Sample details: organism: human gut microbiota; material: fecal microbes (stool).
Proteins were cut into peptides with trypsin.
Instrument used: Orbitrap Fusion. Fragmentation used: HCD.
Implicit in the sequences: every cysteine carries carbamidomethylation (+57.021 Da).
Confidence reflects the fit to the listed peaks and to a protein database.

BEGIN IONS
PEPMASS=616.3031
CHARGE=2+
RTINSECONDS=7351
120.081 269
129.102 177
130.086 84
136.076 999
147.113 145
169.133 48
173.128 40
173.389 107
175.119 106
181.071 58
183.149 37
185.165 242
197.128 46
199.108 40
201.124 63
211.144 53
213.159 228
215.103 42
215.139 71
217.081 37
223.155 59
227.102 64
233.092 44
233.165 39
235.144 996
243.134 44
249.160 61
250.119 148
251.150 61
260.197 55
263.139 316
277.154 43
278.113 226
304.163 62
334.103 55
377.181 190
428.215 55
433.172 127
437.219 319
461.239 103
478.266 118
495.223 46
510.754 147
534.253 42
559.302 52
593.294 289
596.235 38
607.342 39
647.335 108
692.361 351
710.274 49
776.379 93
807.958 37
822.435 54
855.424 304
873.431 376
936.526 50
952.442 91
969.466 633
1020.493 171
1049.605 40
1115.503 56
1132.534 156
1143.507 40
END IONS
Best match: VYNYVDW[Dioxidation]IK
Conf.: 0.90
Alternatives: none in contention
Mods: dioxidation on W7 | Precursor mass error: -0.4 ppm | Matched intensity: 62% | Measured neutral mass: 1230.592 Da | Residues the ladder does not order: none
Matched peaks: y1 = 147.113; y2 = 260.197; y3 = 478.266; y4 = 593.294; y5 = 692.361; y6 = 855.424; y6++ = 428.215; y7 = 969.466; y8 = 1132.534; b2 = 263.139; b3 = 377.181; y1-H2O = 129.102; y1-NH3 = 130.086; y3-NH3 = 461.239; y7-NH3 = 952.442; y8-NH3 = 1115.503; a2 = 235.144; internal VD = 215.103; internal YN-CO = 250.119; internal YN = 278.113; internal DW[Dioxidation] = 334.103; internal VDW[Dioxidation] = 433.172; internal YVDW[Dioxidation] = 596.235; imm Y = 136.076